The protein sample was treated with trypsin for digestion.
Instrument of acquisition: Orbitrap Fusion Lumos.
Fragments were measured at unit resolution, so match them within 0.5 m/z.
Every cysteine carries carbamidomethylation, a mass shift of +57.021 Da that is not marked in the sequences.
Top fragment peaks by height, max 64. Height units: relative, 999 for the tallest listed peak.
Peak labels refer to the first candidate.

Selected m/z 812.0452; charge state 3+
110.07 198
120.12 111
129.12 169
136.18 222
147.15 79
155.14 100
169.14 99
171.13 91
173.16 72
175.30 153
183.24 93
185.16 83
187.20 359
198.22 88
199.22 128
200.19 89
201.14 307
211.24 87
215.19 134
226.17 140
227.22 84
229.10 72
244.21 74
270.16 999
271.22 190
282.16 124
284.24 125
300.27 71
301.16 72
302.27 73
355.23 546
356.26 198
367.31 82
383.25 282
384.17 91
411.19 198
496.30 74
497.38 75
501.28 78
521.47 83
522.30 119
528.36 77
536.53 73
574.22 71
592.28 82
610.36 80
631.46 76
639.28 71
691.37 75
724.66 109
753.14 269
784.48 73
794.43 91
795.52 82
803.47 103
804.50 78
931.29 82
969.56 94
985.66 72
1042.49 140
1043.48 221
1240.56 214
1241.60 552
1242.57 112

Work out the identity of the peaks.
383.25 -> a4; 753.14 -> y14^2; 136.18 -> immonium Y; 411.19 -> b4; 110.07 -> immonium H; 129.12 -> y1-H2O; 282.16 -> b3; 724.66 -> y13^2; 969.56 -> b10-H2O; 183.24 -> a2; 211.24 -> b2; 521.47 -> y5; 592.28 -> y6; 931.29 -> y18^2; 147.15 -> y1; 691.37 -> y7; 574.22 -> b5

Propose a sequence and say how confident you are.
{"[Gln->pyro-Glu]-QVAEYADGIGPDYHMLVAEGSTK": 0.99}

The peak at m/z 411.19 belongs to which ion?
m/z: 411.19 | Ion: b4 | Description: the first 4 residues (QVAE), charge 1+

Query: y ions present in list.
y1, y5, y6, y7, y13, y14 and y18.

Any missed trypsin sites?
Count: 0.